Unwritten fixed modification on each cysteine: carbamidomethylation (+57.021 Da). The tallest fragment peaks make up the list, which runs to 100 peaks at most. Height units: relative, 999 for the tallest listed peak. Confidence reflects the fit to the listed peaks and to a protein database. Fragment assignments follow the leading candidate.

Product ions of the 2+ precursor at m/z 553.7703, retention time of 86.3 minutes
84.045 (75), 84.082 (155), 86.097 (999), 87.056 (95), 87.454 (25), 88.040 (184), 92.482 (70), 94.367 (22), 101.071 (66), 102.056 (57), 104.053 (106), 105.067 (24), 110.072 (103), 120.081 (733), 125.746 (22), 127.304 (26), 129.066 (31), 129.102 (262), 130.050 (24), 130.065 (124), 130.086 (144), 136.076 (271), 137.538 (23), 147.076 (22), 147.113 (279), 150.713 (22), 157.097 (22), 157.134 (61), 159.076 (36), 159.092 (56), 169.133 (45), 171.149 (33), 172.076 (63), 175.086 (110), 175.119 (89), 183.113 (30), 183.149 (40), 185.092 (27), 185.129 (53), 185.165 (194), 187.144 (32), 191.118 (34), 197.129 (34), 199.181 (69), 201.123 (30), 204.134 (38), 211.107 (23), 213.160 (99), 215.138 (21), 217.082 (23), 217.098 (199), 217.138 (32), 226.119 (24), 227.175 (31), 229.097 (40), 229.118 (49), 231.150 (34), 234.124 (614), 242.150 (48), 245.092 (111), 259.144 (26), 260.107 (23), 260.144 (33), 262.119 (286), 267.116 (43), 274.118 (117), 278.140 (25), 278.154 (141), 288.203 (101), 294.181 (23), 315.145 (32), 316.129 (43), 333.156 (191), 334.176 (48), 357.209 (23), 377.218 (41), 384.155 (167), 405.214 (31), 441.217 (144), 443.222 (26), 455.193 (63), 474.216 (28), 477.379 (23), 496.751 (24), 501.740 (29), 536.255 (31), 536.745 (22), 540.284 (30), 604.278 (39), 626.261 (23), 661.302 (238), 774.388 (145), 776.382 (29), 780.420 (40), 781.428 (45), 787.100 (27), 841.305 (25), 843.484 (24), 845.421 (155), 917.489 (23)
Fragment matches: 147.113 (y1 +K), 278.154 (y2 +M), 441.217 (y3 +Y), 604.278 (y4 +Y), 661.302 (y5 +G), 774.388 (y6 +I), 845.421 (y7 +A), 496.751 (y8^2+ +F), 262.119 (b2 +NF), 333.156 (b3 +A), 129.102 (y1-H2O), 130.086 (y1-NH3), 260.144 (y2-H2O), 245.092 (b2-NH3), 315.145 (b3-H2O), 316.129 (b3-NH3), 87.056 (a1), 234.124 (a2), 157.134 (AI-CO internal), 185.129 (AI internal), 242.150 (AIG internal), 334.176 (IGY internal), 384.155 (GYY internal), 405.214 (AIGY internal), 84.082 (imm(K-NH3)), 86.097 (imm(L/I)), 104.053 (imm(M)), 120.081 (imm(F)), 136.076 (imm(Y))
First choice: NFAIGYYMK (prob. 0.99)
Modified residues: none
Error: -0.5 ppm
Bond coverage: 8 of 8
Residues the ladder does not order: none

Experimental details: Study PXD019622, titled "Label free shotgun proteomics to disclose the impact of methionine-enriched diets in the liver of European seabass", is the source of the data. Sampled organism(s): Dicentrarchus labrax. Sample conditions: material: liver; time: 85 days of feeding. The proteins were cleaved with trypsin. The peptides were measured on Q Exactive.